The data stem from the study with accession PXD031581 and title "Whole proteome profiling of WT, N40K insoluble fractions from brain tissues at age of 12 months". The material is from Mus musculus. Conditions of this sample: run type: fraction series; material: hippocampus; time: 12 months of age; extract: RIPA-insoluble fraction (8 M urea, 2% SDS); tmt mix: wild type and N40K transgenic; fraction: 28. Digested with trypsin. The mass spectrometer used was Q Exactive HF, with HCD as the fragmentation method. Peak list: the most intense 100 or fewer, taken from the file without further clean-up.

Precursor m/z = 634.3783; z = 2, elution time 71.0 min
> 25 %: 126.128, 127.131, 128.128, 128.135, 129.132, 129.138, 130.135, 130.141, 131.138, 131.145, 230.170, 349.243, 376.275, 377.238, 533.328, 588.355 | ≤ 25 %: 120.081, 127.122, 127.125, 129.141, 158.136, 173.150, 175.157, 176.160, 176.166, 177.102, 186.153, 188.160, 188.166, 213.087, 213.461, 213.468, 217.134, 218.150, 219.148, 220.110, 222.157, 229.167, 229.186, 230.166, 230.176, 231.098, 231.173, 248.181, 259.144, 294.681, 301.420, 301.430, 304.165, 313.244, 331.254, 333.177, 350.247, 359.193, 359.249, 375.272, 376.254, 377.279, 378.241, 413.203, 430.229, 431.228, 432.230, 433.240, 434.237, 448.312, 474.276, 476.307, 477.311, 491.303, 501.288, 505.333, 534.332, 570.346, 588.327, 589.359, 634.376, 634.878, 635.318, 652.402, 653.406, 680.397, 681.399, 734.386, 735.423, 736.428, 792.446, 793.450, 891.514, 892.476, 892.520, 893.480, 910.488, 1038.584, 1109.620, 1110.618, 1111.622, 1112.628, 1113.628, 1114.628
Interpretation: (+229.16)-FVGFPDK(+229.16)
Match probability: 99%
Modifications: a TMT 6/10/11-plex tag on the N-terminus and a TMT 6/10/11-plex tag on K7 | Formula: C56[13C]8H96N10[15N]2O14 | Precursor mass error: +3.3 ppm | Intensity explained: 90% | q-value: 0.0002 | Residues the ladder does not order: none
Labelled peaks:
376.275 → y1
491.303 → y2
588.355 → y3
735.423 → y4
792.446 → y5
891.514 → y6
377.238 → b1
476.307 → b2
533.328 → b3
680.397 → b4
892.476 → b6
359.249 → y1-17
474.276 → y2-17
570.346 → y3-18
349.243 → a1
448.312 → a2
505.333 → a3
652.402 → a4
634.376 → prec(2+)
213.087 → int(PD)
304.165 → int(VGF)
120.081 → imm(F)
230.170 → cleaved tag
126.128 → reporter ion
127.122 → reporter ion
127.125 → reporter ion
127.131 → reporter ion
128.128 → reporter ion
128.135 → reporter ion
129.132 → reporter ion
129.138 → reporter ion
129.141 → reporter ion
130.135 → reporter ion
130.141 → reporter ion
131.138 → reporter ion
131.145 → reporter ion
231.173 → cleaved tag iso1
350.247 → a1 iso1
377.279 → y1 iso1
378.241 → b1 iso1
477.311 → b2 iso1
534.332 → b3 iso1
589.359 → y3 iso1
634.878 → prec(2+) iso1
653.406 → a4 iso1
681.399 → b4 iso1
736.428 → y4 iso1
793.450 → y5 iso1
892.520 → y6 iso1
893.480 → b6 iso1